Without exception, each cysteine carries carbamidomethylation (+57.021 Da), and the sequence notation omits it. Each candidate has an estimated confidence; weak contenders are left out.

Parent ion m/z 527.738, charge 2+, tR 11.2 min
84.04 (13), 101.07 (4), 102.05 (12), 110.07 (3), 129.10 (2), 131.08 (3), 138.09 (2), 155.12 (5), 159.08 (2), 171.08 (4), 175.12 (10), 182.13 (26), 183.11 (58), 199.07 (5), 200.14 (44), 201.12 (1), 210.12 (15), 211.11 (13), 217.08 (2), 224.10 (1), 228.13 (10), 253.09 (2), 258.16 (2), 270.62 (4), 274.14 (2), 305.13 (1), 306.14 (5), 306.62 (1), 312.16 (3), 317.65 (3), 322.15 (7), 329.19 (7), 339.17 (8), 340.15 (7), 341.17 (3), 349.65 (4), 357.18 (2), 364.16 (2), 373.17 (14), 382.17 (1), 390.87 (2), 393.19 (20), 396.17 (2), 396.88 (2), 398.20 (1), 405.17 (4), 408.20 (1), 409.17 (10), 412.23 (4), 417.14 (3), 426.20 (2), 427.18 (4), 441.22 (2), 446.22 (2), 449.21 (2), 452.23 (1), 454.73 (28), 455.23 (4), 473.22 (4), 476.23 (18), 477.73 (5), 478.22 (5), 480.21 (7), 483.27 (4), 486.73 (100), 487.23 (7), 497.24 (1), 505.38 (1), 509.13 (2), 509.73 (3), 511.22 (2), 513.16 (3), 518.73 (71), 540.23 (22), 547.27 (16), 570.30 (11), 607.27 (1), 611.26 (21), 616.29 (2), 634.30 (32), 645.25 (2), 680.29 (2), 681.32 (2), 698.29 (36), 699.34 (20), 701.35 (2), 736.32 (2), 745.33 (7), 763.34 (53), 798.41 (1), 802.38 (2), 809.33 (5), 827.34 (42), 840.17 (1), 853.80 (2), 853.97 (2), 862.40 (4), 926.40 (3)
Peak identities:
| m/z | ion |
|---|---|
| 175.12 | y1 +R |
| 322.15 | y2 +M[+15.9949] |
| 393.19 | y3 +A |
| 540.23 | y4 +M[+15.9949] |
| 270.62 | y4++ |
| 611.26 | y5 +A |
| 306.14 | y5++ |
| 698.29 | y6 +S |
| 349.65 | y6++ |
| 827.34 | y7 +E |
| 926.40 | y8 +V |
| 228.13 | b2 +QV |
| 357.18 | b3 +E |
| 258.16 | y2-CH4SO |
| 305.13 | y2-NH3 |
| 329.19 | y3-CH4SO |
| 476.23 | y4-CH4SO |
| 547.27 | y5-CH4SO |
| 274.14 | y5-CH4SO++ |
| 634.30 | y6-CH4SO |
| 680.29 | y6-H2O |
| 317.65 | y6-CH4SO++ |
| 763.34 | y7-CH4SO |
| 809.33 | y7-H2O |
| 405.17 | y7-H2O++ |
| 862.40 | y8-CH4SO |
| 210.12 | b2-H2O |
| 211.11 | b2-NH3 |
| 339.17 | b3-H2O |
| 340.15 | b3-NH3 |
| 426.20 | b4-H2O |
| 427.18 | b4-NH3 |
| 497.24 | b5-H2O |
| 645.25 | b6-NH3 |
| 101.07 | a1 |
| 200.14 | a2 |
| 518.73 | prec-H2O++ |
| 84.04 | imm. E-H2O |
| 102.05 | imm. E |
Candidates, best first:
  QVESAM[+15.9949]AM[+15.9949]R (prob. 0.99)
Modifications: oxidation on M6 and oxidation on M8 | Chemical formula: C40H71N13O16S2 | Theoretical neutral mass: 1053.4583 Da | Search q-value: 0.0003 | Residues whose order the peaks leave open: none

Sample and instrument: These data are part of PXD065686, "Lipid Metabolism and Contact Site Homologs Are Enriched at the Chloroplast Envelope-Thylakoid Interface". Sampled organism(s): Lathyrus oleraceus. Sample details: material: chloroplast membrane fraction; extract: sucrose gradient membrane fraction, in-gel tryptic digest. The digesting enzyme was trypsin. Mass spectrometer: Orbitrap Eclipse.